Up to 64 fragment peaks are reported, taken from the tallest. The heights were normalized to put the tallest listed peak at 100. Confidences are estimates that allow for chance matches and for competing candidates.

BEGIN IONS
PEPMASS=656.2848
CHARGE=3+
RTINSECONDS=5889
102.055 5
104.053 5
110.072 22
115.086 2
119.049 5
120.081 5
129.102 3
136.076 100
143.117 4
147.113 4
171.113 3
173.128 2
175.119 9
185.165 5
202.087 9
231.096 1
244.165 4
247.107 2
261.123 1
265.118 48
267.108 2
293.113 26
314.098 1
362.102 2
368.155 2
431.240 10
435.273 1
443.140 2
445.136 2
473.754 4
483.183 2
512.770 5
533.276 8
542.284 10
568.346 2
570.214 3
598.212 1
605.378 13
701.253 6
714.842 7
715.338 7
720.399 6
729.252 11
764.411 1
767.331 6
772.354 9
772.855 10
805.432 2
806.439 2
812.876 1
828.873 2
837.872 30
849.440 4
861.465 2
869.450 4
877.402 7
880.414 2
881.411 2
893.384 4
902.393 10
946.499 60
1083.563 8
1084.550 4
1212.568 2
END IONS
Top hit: YEMDDTEHPEDGIFIR, fairly high
Theoretical neutral mass: 1965.8415 Da
Mass error: -4.5 ppm
Share of listed intensity explained: 80%
Protein match: Mitotic checkpoint protein BUB3 (BUB3, O43684)
Location: 299-314
Matched peaks: immonium E at 102.055, immonium M at 104.053, immonium H at 110.072, immonium F at 120.081, immonium Y at 136.076, internal GI-CO at 143.117, internal GI at 171.113, y1 at 175.119, internal TE at 231.096, a2 at 265.118, internal EH at 267.108, b2 at 293.113, internal MDD at 362.102, internal TEH at 368.155, y3 at 435.273, y8 2+ at 473.754, internal DTEH at 483.183, y9-H2O 2+ at 533.276, y9 2+ at 542.284, y5 at 605.378, b12-H2O 2+ at 701.253, y12 2+ at 714.842, y12 2+ isotope at 715.338, y6 at 720.399, y13 2+ at 772.354, y13 2+ isotope at 772.855, y14-H2O 2+ at 828.873, y14 2+ at 837.872, y7 at 849.440, y15-H2O 2+ at 893.384, y15 2+ at 902.393, y8 at 946.499, y9 at 1083.563

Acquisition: Taxonomy: Homo sapiens. Fragmentation was done with HCD.